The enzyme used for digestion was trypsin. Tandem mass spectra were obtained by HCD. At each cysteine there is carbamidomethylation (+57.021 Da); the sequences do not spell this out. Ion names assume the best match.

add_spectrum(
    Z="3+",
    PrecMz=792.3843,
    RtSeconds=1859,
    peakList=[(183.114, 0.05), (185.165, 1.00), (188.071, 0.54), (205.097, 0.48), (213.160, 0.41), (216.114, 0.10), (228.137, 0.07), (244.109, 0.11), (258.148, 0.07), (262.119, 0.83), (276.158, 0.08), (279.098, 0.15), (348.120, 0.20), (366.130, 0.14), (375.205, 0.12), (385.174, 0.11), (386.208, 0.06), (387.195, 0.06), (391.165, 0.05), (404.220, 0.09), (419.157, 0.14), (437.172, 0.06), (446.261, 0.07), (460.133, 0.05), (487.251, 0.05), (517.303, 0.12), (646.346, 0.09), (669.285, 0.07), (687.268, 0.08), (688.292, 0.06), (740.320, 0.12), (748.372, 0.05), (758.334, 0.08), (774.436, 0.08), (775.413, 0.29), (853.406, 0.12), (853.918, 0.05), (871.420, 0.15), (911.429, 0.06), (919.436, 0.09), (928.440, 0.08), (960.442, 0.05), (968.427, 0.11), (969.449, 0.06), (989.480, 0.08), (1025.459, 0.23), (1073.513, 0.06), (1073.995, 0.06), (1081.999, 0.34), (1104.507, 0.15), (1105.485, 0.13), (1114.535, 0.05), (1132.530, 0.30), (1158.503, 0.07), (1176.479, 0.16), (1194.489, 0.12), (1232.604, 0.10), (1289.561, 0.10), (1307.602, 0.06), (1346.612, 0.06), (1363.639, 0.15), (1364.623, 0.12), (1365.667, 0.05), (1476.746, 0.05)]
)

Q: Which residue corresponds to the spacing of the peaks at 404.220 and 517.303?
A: Observed difference: 113.083. Matching residue: leucine or isoleucine (L/I). Residue mass: 113.084.

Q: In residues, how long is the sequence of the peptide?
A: 20 residues long.

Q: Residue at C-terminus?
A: Lysine, K.

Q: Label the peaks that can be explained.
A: y2+ +EK (276.158), y3+ +Q (404.220), y4+ +L (517.303), y5+ +E (646.346), y8+ +DVE (989.480), y9+ +D (1104.507), y10+ +K (1232.604), y11+ +M (1363.639), y12+ +I (1476.746), y14++ +ND (853.406), y16++ +DD (968.427), y17++ +N (1025.459), y18++ +L (1081.999), b2+ +LV (213.160), y2-H2O+ (258.148), y3-H2O+ (386.208), y3-NH3+ (387.195), y11-NH3+ (1346.612), a2+ (185.165), internal DDND (460.133)

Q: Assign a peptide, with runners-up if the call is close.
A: LVLNDDNDIMKDDVEELQEK, confident, 99%

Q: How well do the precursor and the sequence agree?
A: The theoretical m/z is 792.3809, which gives an error of +4.2 ppm.

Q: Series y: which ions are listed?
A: y2, y3, y4, y5, y8, y9, y10, y11, y12, y14, y16, y17 and y18.